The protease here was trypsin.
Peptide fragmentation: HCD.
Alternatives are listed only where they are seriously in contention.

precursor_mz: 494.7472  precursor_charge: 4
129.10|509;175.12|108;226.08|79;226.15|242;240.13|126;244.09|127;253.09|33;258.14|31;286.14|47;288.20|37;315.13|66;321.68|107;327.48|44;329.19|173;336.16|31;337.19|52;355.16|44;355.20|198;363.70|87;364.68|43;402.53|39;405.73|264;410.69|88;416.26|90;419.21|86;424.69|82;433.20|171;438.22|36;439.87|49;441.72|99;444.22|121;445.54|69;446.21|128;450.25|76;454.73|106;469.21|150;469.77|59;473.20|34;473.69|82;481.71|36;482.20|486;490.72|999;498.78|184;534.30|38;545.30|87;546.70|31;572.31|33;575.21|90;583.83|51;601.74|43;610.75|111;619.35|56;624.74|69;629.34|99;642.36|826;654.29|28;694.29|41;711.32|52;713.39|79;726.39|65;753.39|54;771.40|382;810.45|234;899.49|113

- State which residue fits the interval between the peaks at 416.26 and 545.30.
  The peaks are 129.04 apart, matching glutamate (E) with residue mass 129.04.

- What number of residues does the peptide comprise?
  A total of 16 residues.

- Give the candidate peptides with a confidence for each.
  [Carbamyl]-RRGEEGHDPKEPEQLR (99%)

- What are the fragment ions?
  175.12 y1
226.15 int. PK
240.13 int. KE-H2O
253.09 int. HD
258.14 int. KE
288.20 y2
321.68 y5++
327.48 b8+++
336.16 b5++
337.19 int. PKE-H2O
355.16 int. PEQ
355.20 int. PKE
364.68 b6++
402.53 b10+++
416.26 y3
424.69 b7-NH3++
433.20 b7++
445.54 b11+++
450.25 y7++
481.71 b8-H2O++
482.20 b8-NH3++
490.72 b8++
498.78 y8++
545.30 y4
642.36 y5
654.29 b5-NH3
711.32 b6-NH3
753.39 y6-H2O
771.40 y6
899.49 y7

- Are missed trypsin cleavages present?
  Yes; the enzyme missed 3, after R1, R2 and K10.